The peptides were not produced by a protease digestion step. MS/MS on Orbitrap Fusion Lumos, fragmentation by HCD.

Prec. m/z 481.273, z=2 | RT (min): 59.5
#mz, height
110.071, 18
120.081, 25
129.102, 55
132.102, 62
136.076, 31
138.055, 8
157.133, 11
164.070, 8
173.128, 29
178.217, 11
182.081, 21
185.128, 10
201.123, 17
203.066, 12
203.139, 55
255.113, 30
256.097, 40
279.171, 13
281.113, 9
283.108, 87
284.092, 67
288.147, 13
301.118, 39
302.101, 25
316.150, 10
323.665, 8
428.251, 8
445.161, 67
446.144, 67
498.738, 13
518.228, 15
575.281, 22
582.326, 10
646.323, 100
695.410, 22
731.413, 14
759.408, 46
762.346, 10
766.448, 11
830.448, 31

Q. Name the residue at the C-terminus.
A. Leucine or isoleucine (L/I).

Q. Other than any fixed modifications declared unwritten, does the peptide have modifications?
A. Yes (oxidation on M5).

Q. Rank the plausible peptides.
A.
- KLADM[Oxidation]ALAL [very high, 99%]

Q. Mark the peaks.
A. y1 132.102, y2-H2O 185.128, y2 203.139, b5(2+) 288.147, b6(2+) 323.665, b4 428.251, b5 575.281, b6-CH4SO 582.326, b6 646.323, b7-CH4SO 695.410, a7 731.413, b7 759.408, b8-CH4SO 766.448, b8 830.448